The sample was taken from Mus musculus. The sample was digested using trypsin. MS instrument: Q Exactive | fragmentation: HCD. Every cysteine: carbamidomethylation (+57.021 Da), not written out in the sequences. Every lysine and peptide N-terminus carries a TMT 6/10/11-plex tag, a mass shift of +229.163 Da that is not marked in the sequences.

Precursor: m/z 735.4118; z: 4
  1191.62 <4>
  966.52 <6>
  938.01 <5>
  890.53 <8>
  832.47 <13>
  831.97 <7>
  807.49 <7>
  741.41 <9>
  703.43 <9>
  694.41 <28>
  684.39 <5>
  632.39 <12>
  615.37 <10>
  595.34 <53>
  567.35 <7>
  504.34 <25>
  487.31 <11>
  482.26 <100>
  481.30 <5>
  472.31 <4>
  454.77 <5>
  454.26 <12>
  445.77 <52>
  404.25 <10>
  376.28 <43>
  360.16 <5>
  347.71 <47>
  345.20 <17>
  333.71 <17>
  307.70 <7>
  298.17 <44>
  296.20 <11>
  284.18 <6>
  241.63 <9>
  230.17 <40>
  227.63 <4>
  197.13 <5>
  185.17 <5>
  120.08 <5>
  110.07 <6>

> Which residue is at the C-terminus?
Lysine, i.e. K.

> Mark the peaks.
376.28 (y1 +K), 504.34 (y2 +Q), 632.39 (y3 +Q), 703.43 (y4 +A), 832.47 (y5 +E), 1191.62 (y8 +PFD), 831.97 (y10²⁺ +KN), 938.01 (y12²⁺ +PD), 966.52 (y13²⁺ +G), 345.20 (b1 +D), 482.26 (b2 +H), 241.63 (b2²⁺), 595.34 (b3 +I), 298.17 (b3²⁺), 694.41 (b4 +V), 347.71 (b4²⁺), 807.49 (b5 +L), 404.25 (b5²⁺), 454.77 (b6²⁺ +T), 487.31 (y2-NH3), 615.37 (y3-NH3), 890.53 (b6-H2O), 445.77 (b6-H2O²⁺), 454.26 (a2), 567.35 (a3), 360.16 (int. PFD), 472.31 (int. KN), 684.39 (int. PDKN), 110.07 (immonium H), 120.08 (immonium F), 230.17 (intact tag)

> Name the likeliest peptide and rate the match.
DHIVLTVGPDKNPFDEAQQK (99%)

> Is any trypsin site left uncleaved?
Number missed: 1, directly after K11.